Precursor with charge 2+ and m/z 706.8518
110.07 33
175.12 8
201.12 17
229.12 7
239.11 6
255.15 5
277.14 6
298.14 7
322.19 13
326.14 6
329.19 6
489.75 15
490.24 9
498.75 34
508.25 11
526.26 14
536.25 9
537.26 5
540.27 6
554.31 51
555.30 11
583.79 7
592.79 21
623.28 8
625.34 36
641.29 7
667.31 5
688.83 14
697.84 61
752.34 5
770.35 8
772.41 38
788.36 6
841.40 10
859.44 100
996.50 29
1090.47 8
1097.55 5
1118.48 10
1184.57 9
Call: EVSTHSFAPGAGPR (firm, 99%)
Elemental formula: C61H93N19O20
Precursor mass error: +3.3 ppm
Backbone bonds with an ion: 9 of 13
Source protein: 6-phosphogluconolactonase (BATR1942_04190, A0ABN3Z899)
Position in protein: 182-195
Protein's organism: Bacillus atrophaeus
Explained peaks: 110.07 is imm(H); 175.12 is y1; 201.12 is a2; 229.12 is b2; 239.11 is internal TH; 255.15 is y2-NH3; 298.14 is b3-H2O; 326.14 is internal STH; 329.19 is y3; 489.75 is y10-H2O 2+; 490.24 is y10-NH3 2+; 498.75 is y10 2+; 536.25 is b5-H2O; 540.27 is y11-H2O 2+; 554.31 is y6; 583.79 is y12-H2O 2+; 592.79 is y12 2+; 623.28 is b6-H2O; 625.34 is y7; 641.29 is b6; 697.84 is prec-H2O 2+; 770.35 is b7-H2O; 772.41 is y8; 788.36 is b7; 859.44 is y9; 996.50 is y10; 1097.55 is y11; 1184.57 is y12

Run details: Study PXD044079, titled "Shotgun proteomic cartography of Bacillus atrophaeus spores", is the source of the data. The origin of the sample is Bacillus atrophaeus ATCC 9372. Sample details: strain: ATCC 9372; material: spores; extract: SDS-PAGE single band, trypsin digest. enzyme=trypsin. Measurements were performed with Q Exactive HF as the instrument.